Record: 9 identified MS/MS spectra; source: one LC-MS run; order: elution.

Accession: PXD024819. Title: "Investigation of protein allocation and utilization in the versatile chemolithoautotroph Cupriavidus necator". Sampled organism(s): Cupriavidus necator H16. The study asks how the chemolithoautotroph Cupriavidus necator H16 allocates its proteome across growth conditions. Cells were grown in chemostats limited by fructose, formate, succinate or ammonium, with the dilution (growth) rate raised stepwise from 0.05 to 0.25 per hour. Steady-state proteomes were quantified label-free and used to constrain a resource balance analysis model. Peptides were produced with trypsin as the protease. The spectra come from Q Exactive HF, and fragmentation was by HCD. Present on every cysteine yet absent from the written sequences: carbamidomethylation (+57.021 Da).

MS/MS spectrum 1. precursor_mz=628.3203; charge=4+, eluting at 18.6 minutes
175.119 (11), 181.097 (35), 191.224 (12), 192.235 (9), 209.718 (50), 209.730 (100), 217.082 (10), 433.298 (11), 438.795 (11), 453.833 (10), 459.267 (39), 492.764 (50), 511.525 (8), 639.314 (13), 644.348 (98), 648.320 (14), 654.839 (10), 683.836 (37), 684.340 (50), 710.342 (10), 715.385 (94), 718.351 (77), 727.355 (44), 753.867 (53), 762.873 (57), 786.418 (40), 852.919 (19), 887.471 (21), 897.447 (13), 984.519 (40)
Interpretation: SEKPGQRPDAASAASAPTAAGQGQVR selected as M+2
Confidence: 0.90
Calculated monoisotopic mass: 2507.2477 Da
Bond coverage: 11 of 25
Precursor neutral mass: 2509.252 Da (M+2 peak)
Peak annotations:
175.119 11 y1
181.097 35 ?
191.224 12 ?
192.235 9 ?
209.718 50 ?
209.730 100 ?
217.082 10 b2
433.298 11 ?
438.795 11 ?
453.833 10 ?
459.267 39 y4
492.764 50 y10++
511.525 8 ?
639.314 13 b13-H2O++
644.348 98 y6
648.320 14 b13++
654.839 10 ?
683.836 37 b14++
684.340 50 b14++ 13C
710.342 10 ?
715.385 94 y7
718.351 77 b15-H2O++
727.355 44 b15++
753.867 53 b16-H2O++
762.873 57 b16++
786.418 40 y8
852.919 19 b18-H2O++
887.471 21 y9
897.447 13 b19++
984.519 40 y10

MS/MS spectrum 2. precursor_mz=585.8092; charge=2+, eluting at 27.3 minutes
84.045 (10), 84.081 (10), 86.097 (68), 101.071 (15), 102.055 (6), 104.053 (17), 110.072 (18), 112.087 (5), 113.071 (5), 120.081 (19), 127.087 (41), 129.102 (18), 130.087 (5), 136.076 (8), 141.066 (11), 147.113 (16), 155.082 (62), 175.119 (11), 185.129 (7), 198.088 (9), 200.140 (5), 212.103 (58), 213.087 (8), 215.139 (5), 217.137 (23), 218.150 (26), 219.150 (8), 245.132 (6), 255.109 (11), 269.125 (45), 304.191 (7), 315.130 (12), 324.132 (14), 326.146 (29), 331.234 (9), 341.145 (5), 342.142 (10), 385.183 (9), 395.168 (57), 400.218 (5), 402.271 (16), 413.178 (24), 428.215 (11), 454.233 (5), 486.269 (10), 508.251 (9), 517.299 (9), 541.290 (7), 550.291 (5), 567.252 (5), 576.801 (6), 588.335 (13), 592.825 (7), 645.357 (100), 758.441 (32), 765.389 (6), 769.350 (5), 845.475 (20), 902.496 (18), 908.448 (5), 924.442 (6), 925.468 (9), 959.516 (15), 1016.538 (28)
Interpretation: [Delta:H(2)C(2)]-AGGGGSIGADAIAK
Confidence: 0.90
Calculated monoisotopic mass: 1169.6041 Da
Bond coverage: 12 of 13
Precursor neutral mass: 1169.604 Da
Peak annotations:
84.045 10 ?
84.081 10 imm. K-NH3
86.097 68 imm. L/I
101.071 15 ?
102.055 6 ?
104.053 17 ?
110.072 18 ?
112.087 5 ?
113.071 5 ?
120.081 19 ?
127.087 41 a2
129.102 18 y1-H2O
130.087 5 y1-NH3
136.076 8 ?
141.066 11 ?
147.113 16 y1
155.082 62 b2
175.119 11 ?
185.129 7 int(AI)
198.088 9 ?
200.140 5 y2-H2O
212.103 58 b3
213.087 8 ?
215.139 5 ?
217.137 23 ?
218.150 26 y2
219.150 8 ?
245.132 6 ?
255.109 11 ?
269.125 45 b4
304.191 7 ?
315.130 12 int(GADA)
324.132 14 ?
326.146 29 b5
331.234 9 y3
341.145 5 ?
342.142 10 ?
385.183 9 a6
395.168 57 b6-H2O
400.218 5 ?
402.271 16 y4
413.178 24 b6
428.215 11 ?
454.233 5 ?
486.269 10 ?
508.251 9 b7-H2O
517.299 9 y5
541.290 7 ?
550.291 5 ?
567.252 5 ?
576.801 6 precursor-H2O++
588.335 13 y6
592.825 7 ?
645.357 100 y7
758.441 32 y8
765.389 6 ?
769.350 5 b10
845.475 20 y9
902.496 18 y10
908.448 5 ?
924.442 6 ?
925.468 9 ?
959.516 15 y11
1016.538 28 y12

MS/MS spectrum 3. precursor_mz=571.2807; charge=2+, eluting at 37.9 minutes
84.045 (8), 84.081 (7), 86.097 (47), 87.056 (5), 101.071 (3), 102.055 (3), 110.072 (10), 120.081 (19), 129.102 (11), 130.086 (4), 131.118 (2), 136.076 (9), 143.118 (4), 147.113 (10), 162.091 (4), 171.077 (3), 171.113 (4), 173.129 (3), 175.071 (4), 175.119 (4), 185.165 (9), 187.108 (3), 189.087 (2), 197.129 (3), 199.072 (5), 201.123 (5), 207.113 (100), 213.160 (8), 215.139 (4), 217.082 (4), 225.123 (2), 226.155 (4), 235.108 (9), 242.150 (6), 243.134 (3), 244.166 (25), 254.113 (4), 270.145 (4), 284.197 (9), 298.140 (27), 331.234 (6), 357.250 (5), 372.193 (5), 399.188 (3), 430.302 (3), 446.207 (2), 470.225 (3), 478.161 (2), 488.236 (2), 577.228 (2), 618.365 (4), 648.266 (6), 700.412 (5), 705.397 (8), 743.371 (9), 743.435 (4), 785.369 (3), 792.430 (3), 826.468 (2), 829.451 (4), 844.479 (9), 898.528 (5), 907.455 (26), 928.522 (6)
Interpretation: SFN[Deamidated]SSGMVAIK
Confidence: 0.99
Calculated monoisotopic mass: 1140.5485 Da
Bond coverage: 7 of 10
Precursor neutral mass: 1140.547 Da
Peak annotations:
84.045 8 ?
84.081 7 imm. K-NH3
86.097 47 imm. L/I
87.056 5 ?
101.071 3 ?
102.055 3 ?
110.072 10 ?
120.081 19 imm. F
129.102 11 y1-H2O
130.086 4 y1-NH3
131.118 2 ?
136.076 9 ?
143.118 4 int(VA-CO)
147.113 10 y1
162.091 4 ?
171.077 3 ?
171.113 4 int(VA)
173.129 3 ?
175.071 4 int(SS)
175.119 4 ?
185.165 9 ?
187.108 3 ?
189.087 2 ?
197.129 3 ?
199.072 5 ?
201.123 5 ?
207.113 100 a2
213.160 8 ?
215.139 4 ?
217.082 4 ?
225.123 2 ?
226.155 4 ?
235.108 9 b2
242.150 6 ?
243.134 3 ?
244.166 25 ?
254.113 4 ?
270.145 4 ?
284.197 9 int(VAI)
298.140 27 ?
331.234 6 y3
357.250 5 ?
372.193 5 ?
399.188 3 ?
430.302 3 y4
446.207 2 ?
470.225 3 ?
478.161 2 ?
488.236 2 ?
577.228 2 ?
618.365 4 y6
648.266 6 ?
700.412 5 ?
705.397 8 y7
743.371 9 ?
743.435 4 ?
785.369 3 ?
792.430 3 y8
826.468 2 ?
829.451 4 ?
844.479 9 ?
898.528 5 ?
907.455 26 y9
928.522 6 ?

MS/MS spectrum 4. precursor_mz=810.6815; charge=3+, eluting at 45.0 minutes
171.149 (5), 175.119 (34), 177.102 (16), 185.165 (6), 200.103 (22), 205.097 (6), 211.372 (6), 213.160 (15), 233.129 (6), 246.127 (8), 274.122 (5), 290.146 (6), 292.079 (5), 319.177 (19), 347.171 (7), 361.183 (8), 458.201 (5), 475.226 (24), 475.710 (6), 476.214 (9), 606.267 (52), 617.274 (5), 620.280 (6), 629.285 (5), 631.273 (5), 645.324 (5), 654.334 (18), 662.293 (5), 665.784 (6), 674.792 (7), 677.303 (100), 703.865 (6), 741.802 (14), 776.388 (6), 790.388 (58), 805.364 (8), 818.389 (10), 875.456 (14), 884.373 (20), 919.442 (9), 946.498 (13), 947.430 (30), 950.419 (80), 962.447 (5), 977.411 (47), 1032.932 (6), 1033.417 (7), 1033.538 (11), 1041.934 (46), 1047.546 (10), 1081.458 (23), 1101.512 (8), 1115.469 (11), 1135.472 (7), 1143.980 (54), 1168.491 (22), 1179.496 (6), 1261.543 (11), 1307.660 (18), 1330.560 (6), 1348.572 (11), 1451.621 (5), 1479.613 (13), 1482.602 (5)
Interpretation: AAGFEWREPGCSMCLAMNADR selected as M+1
Confidence: 0.99
Calculated monoisotopic mass: 2428.0181 Da
Bond coverage: 19 of 20
Precursor neutral mass: 2429.023 Da (M+1 peak)
Peak annotations:
171.149 5 ?
175.119 34 y1
177.102 16 int(GF-CO)
185.165 6 ?
200.103 22 b3
205.097 6 int(GF)
211.372 6 ?
213.160 15 ?
233.129 6 ?
246.127 8 int(CL-CO)
274.122 5 int(CL)
290.146 6 y2
292.079 5 int(MC)
319.177 19 a4
347.171 7 b4
361.183 8 y3
458.201 5 b5-H2O
475.226 24 y4
475.710 6 y8++
476.214 9 b5
606.267 52 y5
617.274 5 ?
620.280 6 ?
629.285 5 ?
631.273 5 b11++
645.324 5 ?
654.334 18 ?
662.293 5 b6
665.784 6 b12-H2O++
674.792 7 b12++
677.303 100 y6
703.865 6 ?
741.802 14 y13++
776.388 6 ?
790.388 58 y7
805.364 8 ?
818.389 10 b7
875.456 14 ?
884.373 20 y15++
919.442 9 a8
946.498 13 ?
947.430 30 b8
950.419 80 y8
962.447 5 ?
977.411 47 y16++
1032.932 6 y17-H2O++
1033.417 7 y17-NH3++
1033.538 11 ?
1041.934 46 y17++
1047.546 10 ?
1081.458 23 y9
1101.512 8 b10
1115.469 11 y18++
1135.472 7 y19-NH3++
1143.980 54 y19++
1168.491 22 y10
1179.496 6 y20++
1261.543 11 b11
1307.660 18 ?
1330.560 6 b12-H2O
1348.572 11 b12
1451.621 5 a13
1479.613 13 b13
1482.602 5 y13

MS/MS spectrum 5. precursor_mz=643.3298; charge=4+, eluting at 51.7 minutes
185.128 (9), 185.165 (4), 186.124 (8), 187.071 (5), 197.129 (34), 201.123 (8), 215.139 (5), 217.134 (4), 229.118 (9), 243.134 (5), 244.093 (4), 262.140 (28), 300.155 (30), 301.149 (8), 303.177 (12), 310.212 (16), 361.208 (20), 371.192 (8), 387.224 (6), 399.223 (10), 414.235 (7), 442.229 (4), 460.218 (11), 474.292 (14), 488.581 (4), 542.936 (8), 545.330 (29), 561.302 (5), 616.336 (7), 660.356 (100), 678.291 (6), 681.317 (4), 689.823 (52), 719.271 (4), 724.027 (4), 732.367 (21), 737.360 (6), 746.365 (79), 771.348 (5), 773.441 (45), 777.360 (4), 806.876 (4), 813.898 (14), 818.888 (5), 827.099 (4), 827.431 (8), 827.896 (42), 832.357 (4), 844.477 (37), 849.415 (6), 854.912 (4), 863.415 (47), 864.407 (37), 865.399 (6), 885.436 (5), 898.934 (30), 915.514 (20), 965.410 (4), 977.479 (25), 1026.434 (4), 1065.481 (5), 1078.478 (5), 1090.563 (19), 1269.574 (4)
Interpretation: GKDIFVEAHHEDLYAAIDALVDK selected as M+1
Confidence: 0.99
Calculated monoisotopic mass: 2568.2860 Da
Bond coverage: 14 of 22
Precursor neutral mass: 2569.290 Da (M+1 peak)
Peak annotations:
185.128 9 int(AI)
185.165 4 ?
186.124 8 b2
187.071 5 int(DA)
197.129 34 ?
201.123 8 int(DI-CO)
215.139 5 ?
217.134 4 ?
229.118 9 int(DI)
243.134 5 ?
244.093 4 ?
262.140 28 y2
300.155 30 int(VEA)
301.149 8 b3
303.177 12 ?
310.212 16 ?
361.208 20 y3
371.192 8 int(AAID)
387.224 6 y7++
399.223 10 int(DALV)
414.235 7 b4
442.229 4 ?
460.218 11 b12+++
474.292 14 y4
488.581 4 ?
542.936 8 ?
545.330 29 y5
561.302 5 b5
616.336 7 ?
660.356 100 y6
678.291 6 ?
681.317 4 ?
689.823 52 b12++
719.271 4 ?
724.027 4 ?
732.367 21 ?
737.360 6 b13-H2O++
746.365 79 b13++
771.348 5 ?
773.441 45 y7
777.360 4 ?
806.876 4 ?
813.898 14 ?
818.888 5 b14-H2O++
827.099 4 ?
827.431 8 ?
827.896 42 b14++
832.357 4 ?
844.477 37 y8
849.415 6 ?
854.912 4 ?
863.415 47 b15++
864.407 37 ?
865.399 6 ?
885.436 5 ?
898.934 30 b16++
915.514 20 y9
965.410 4 ?
977.479 25 ?
1026.434 4 ?
1065.481 5 ?
1078.478 5 ?
1090.563 19 ?
1269.574 4 ?

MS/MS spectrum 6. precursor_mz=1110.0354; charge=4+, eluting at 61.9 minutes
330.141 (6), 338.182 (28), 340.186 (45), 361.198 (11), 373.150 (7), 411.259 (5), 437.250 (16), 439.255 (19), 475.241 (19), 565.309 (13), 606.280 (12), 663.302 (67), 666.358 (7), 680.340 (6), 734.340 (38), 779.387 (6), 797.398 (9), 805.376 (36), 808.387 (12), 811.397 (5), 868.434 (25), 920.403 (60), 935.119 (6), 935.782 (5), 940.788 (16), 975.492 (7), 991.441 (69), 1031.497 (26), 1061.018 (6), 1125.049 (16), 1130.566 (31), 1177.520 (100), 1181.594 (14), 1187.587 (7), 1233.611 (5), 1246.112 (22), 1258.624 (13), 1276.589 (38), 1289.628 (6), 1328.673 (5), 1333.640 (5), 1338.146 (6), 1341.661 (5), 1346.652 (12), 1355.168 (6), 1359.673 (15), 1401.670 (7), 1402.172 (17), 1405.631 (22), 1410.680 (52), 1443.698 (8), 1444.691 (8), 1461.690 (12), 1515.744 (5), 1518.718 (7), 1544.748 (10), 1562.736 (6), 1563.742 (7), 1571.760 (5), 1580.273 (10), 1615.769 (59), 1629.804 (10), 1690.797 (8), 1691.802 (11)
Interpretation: SHLVQTMAYVGATPWHGLGNQLESNQPLEVWADAAGMNWR selected as M+2
Confidence: 0.99
Calculated monoisotopic mass: 4434.1062 Da
Bond coverage: 31 of 39
Precursor neutral mass: 4436.112 Da (M+2 peak)
Peak annotations:
330.141 6 int(SNQ)
338.182 28 b3
340.186 45 int(PLE)
361.198 11 y2
373.150 7 int(WAD)
411.259 5 ?
437.250 16 b4
439.255 19 int(PLEV)
475.241 19 y3
565.309 13 b5
606.280 12 y4
663.302 67 y5
666.358 7 b6
680.340 6 b13++
734.340 38 y6
779.387 6 b7-H2O
797.398 9 b7
805.376 36 y7
808.387 12 y14++
811.397 5 ?
868.434 25 b8
920.403 60 y8
935.119 6 ?
935.782 5 ?
940.788 16 b26+++
975.492 7 b18++
991.441 69 y9
1031.497 26 b9
1061.018 6 b20++
1125.049 16 b21++
1130.566 31 b10
1177.520 100 y10
1181.594 14 b22++
1187.587 7 b11
1233.611 5 ?
1246.112 22 b23++
1258.624 13 b12
1276.589 38 y11
1289.628 6 b24++
1328.673 5 ?
1333.640 5 ?
1338.146 6 b25-NH3++
1341.661 5 b13-H2O
1346.652 12 b25++
1355.168 6 ?
1359.673 15 b13
1401.670 7 b26-H2O++
1402.172 17 b26-NH3++
1405.631 22 y12
1410.680 52 b26++
1443.698 8 ?
1444.691 8 ?
1461.690 12 ?
1515.744 5 b28++
1518.718 7 y13
1544.748 10 ?
1562.736 6 ?
1563.742 7 ?
1571.760 5 b29-NH3++
1580.273 10 b29++
1615.769 59 y14
1629.804 10 b30++
1690.797 8 ?
1691.802 11 ?

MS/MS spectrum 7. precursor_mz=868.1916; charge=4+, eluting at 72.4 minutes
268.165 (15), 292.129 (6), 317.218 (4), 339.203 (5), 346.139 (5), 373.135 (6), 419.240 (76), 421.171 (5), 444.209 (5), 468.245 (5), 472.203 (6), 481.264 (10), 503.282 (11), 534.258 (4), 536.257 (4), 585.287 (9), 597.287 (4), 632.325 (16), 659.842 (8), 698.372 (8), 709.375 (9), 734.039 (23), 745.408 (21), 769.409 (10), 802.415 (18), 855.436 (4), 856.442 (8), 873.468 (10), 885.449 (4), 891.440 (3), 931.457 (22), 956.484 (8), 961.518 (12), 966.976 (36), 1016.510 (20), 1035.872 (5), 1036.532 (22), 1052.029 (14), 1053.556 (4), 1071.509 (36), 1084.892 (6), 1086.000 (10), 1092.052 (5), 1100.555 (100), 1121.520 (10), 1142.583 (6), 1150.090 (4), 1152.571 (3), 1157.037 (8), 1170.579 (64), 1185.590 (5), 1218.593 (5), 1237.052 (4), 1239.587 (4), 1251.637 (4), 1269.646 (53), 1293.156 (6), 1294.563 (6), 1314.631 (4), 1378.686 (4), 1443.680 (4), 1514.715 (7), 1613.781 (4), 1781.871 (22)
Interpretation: DTFGILTHADVVPAVAEEWVLEDGTRLDPFR selected as M+1
Confidence: 0.99
Calculated monoisotopic mass: 3467.7361 Da
Bond coverage: 18 of 30
Precursor neutral mass: 3468.737 Da (M+1 peak)
Peak annotations:
268.165 15 int(VPA)
292.129 6 ?
317.218 4 ?
339.203 5 int(PAVA)
346.139 5 b3-H2O
373.135 6 ?
419.240 76 y3
421.171 5 b4
444.209 5 ?
468.245 5 int(PAVAE)
472.203 6 ?
481.264 10 y8++
503.282 11 ?
534.258 4 b5
536.257 4 b10++
585.287 9 ?
597.287 4 int(PAVAEE)
632.325 16 ?
659.842 8 y11++
698.372 8 ?
709.375 9 y12++
734.039 23 y19+++
745.408 21 ?
769.409 10 ?
802.415 18 y13++
855.436 4 ?
856.442 8 ?
873.468 10 ?
885.449 4 b8
891.440 3 ?
931.457 22 y15++
956.484 8 b9
961.518 12 y8
966.976 36 y16++
1016.510 20 y17++
1035.872 5 y28+++
1036.532 22 ?
1052.029 14 y18++
1053.556 4 ?
1071.509 36 b10
1084.892 6 y29+++
1086.000 10 ?
1092.052 5 y19-NH3++
1100.555 100 y19++
1121.520 10 ?
1142.583 6 a11
1150.090 4 y20++
1152.571 3 b11-H2O
1157.037 8 ?
1170.579 64 b11
1185.590 5 ?
1218.593 5 ?
1237.052 4 ?
1239.587 4 ?
1251.637 4 b12-H2O
1269.646 53 b12
1293.156 6 ?
1294.563 6 ?
1314.631 4 ?
1378.686 4 ?
1443.680 4 ?
1514.715 7 ?
1613.781 4 ?
1781.871 22 ?

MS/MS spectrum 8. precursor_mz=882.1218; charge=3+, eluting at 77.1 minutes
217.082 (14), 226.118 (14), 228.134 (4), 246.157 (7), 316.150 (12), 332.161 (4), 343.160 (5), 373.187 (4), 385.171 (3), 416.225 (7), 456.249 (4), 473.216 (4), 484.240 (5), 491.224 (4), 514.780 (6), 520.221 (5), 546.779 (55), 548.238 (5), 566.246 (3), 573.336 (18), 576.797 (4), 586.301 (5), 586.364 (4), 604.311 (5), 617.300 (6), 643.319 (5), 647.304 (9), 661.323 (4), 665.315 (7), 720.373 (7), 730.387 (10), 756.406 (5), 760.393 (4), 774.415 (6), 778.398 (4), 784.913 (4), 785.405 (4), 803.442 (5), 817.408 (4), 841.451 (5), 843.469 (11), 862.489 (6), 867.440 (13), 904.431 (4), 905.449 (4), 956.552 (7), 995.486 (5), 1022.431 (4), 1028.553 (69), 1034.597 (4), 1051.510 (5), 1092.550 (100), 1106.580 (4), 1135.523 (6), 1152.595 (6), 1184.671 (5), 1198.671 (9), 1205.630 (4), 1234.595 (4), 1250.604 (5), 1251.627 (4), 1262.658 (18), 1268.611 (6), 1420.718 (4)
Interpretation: TDVYSVLGSFAGAIGIPQFM[Oxidation]PTSLR selected as M+1
Confidence: 0.99
Calculated monoisotopic mass: 2642.3414 Da
Bond coverage: 12 of 24
Precursor neutral mass: 2643.344 Da (M+1 peak)
Peak annotations:
217.082 14 b2
226.118 14 int(PQ)
228.134 4 ?
246.157 7 ?
316.150 12 b3
332.161 4 ?
343.160 5 ?
373.187 4 int(PQF)
385.171 3 ?
416.225 7 ?
456.249 4 ?
473.216 4 ?
484.240 5 ?
491.224 4 ?
514.780 6 y9-CH4SO++
520.221 5 int(PQFM[Oxidation])
546.779 55 y9++
548.238 5 b5-H2O
566.246 3 b5
573.336 18 y5
576.797 4 ?
586.301 5 ?
586.364 4 ?
604.311 5 ?
617.300 6 ?
643.319 5 ?
647.304 9 b6-H2O
661.323 4 ?
665.315 7 b6
720.373 7 y6
730.387 10 ?
756.406 5 ?
760.393 4 b7-H2O
774.415 6 ?
778.398 4 b7
784.913 4 ?
785.405 4 ?
803.442 5 y7-CH4SO
817.408 4 b8-H2O
841.451 5 ?
843.469 11 ?
862.489 6 ?
867.440 13 y7
904.431 4 ?
905.449 4 ?
956.552 7 ?
995.486 5 ?
1022.431 4 ?
1028.553 69 y9-CH4SO
1034.597 4 ?
1051.510 5 b10-H2O
1092.550 100 y9
1106.580 4 ?
1135.523 6 ?
1152.595 6 ?
1184.671 5 ?
1198.671 9 ?
1205.630 4 y10
1234.595 4 ?
1250.604 5 b13-H2O
1251.627 4 ?
1262.658 18 y11
1268.611 6 b13
1420.718 4 b15-H2O

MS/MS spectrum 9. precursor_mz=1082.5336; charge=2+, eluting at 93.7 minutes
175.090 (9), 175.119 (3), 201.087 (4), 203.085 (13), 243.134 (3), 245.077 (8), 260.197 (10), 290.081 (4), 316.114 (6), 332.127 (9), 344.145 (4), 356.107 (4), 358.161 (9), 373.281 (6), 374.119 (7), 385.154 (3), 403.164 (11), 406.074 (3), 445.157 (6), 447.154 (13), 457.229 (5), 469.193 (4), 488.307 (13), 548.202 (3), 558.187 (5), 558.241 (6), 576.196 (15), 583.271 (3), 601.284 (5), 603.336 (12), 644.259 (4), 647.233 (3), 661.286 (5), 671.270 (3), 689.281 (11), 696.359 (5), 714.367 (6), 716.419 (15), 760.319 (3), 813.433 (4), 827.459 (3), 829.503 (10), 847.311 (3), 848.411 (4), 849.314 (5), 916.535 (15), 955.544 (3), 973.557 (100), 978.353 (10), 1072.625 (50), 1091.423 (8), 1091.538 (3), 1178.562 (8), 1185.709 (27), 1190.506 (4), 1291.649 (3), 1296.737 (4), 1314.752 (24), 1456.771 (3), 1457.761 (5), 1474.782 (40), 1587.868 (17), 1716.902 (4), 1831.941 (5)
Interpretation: MAEDELCELVGSLLDDILK selected as M+1
Confidence: 0.99
Calculated monoisotopic mass: 2162.0487 Da
Bond coverage: 16 of 18
Precursor neutral mass: 2163.053 Da (M+1 peak)
Peak annotations:
175.090 9 a2
175.119 3 ?
201.087 4 int(AE)
203.085 13 b2
243.134 3 int(EL)
245.077 8 int(ED)
260.197 10 y2
290.081 4 int(CE)
316.114 6 int(AED)
332.127 9 b3
344.145 4 int(LDD)
356.107 4 int(EDE-H2O)
358.161 9 int(DEL)
373.281 6 y3
374.119 7 int(EDE)
385.154 3 int(ELC-H2O)
403.164 11 int(ELC)
406.074 3 ?
445.157 6 int(AEDE)
447.154 13 b4
457.229 5 int(LLDD)
469.193 4 ?
488.307 13 y4
548.202 3 a5
558.187 5 b5-H2O
558.241 6 ?
576.196 15 b5
583.271 3 ?
601.284 5 ?
603.336 12 y5
644.259 4 ?
647.233 3 ?
661.286 5 a6
671.270 3 b6-H2O
689.281 11 b6
696.359 5 ?
714.367 6 ?
716.419 15 y6
760.319 3 ?
813.433 4 ?
827.459 3 ?
829.503 10 y7
847.311 3 ?
848.411 4 ?
849.314 5 b7
916.535 15 y8
955.544 3 y9-H2O
973.557 100 y9
978.353 10 b8
1072.625 50 y10
1091.423 8 ?
1091.538 3 ?
1178.562 8 ?
1185.709 27 y11
1190.506 4 b10
1291.649 3 ?
1296.737 4 y12-H2O
1314.752 24 y12
1456.771 3 y13-H2O
1457.761 5 y13-NH3
1474.782 40 y13
1587.868 17 y14
1716.902 4 y15
1831.941 5 y16